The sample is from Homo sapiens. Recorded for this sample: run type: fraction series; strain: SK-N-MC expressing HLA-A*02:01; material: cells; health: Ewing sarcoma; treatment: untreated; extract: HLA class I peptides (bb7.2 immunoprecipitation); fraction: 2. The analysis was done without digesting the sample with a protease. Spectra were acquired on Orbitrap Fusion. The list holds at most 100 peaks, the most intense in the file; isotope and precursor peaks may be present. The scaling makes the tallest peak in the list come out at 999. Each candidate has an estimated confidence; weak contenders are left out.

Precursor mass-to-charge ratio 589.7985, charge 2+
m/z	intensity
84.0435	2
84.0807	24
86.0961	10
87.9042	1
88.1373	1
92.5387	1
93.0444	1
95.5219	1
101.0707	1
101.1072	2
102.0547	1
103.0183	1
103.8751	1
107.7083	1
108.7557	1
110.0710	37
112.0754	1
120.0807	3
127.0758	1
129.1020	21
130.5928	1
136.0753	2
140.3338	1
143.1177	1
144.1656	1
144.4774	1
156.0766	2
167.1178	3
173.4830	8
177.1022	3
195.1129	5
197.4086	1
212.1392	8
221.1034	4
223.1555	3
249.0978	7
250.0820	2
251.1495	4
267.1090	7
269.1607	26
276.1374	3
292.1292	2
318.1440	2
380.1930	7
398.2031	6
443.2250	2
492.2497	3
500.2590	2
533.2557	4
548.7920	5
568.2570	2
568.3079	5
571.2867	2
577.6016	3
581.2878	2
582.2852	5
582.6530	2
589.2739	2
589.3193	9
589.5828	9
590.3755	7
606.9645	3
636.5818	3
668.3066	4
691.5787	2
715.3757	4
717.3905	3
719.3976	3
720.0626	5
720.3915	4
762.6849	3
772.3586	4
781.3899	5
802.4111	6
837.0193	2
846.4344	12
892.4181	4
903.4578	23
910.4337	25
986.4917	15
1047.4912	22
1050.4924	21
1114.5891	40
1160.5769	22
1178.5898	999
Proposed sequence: KM(+15.99)TSFGIEHI
Probability: 90%
Modified residues: oxidation on M2
Formula: C52H83N13O16S
Theoretical neutral mass: 1177.5801 Da
Matched intensity: 85%
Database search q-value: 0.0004
Peak assignments:
- 84.0435: imm E-H2O
- 84.0807: imm K-NH3
- 86.0961: imm L/I
- 101.1072: a1
- 102.0547: imm E
- 110.0710: imm H
- 120.0807: imm F
- 212.1392: b2-CH4SO
- 251.1495: y2-H2O
- 269.1607: y2
- 276.1374: b2
- 380.1930: y3-H2O
- 398.2031: y3
- 443.2250: y8-H2O²⁺
- 568.3079: y5
- 581.2878: precursor-NH3²⁺
- 668.3066: b6
- 715.3757: y6
- 717.3905: b7-CH4SO
- 781.3899: b7
- 802.4111: y7
- 846.4344: b8-CH4SO
- 892.4181: b8-H2O
- 903.4578: y8
- 910.4337: b8
- 986.4917: y9-CH4SO
- 1047.4912: b9
- 1050.4924: y9
- 1178.5898: precursor